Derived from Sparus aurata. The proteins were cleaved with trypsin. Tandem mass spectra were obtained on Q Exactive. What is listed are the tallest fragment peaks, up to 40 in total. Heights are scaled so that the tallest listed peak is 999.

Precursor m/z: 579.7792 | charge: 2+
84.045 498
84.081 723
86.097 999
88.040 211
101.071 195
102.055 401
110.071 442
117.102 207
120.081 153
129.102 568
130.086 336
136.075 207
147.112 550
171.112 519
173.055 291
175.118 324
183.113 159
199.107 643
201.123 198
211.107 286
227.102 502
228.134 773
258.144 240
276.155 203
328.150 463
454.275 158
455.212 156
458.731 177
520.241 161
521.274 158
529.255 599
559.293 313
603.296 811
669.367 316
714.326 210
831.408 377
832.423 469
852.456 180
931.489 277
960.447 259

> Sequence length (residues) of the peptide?
The peptide is 10 residues long.

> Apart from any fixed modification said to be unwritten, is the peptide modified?
No modification to report.

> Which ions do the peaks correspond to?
{"84.045": "immonium E-H2O", "84.081": "immonium K-NH3", "102.055": "immonium E", "129.102": "y1-H2O", "130.086": "y1-NH3", "147.112": "y1", "171.112": "a2", "199.107": "b2", "258.144": "y2-H2O", "276.155": "y2", "328.150": "b3", "455.212": "int(PEVE)", "529.255": "y9^2", "603.296": "y5", "714.326": "y6-H2O", "831.408": "y7", "960.447": "y8"}

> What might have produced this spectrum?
{"TPEVEPTEEK": "secure"}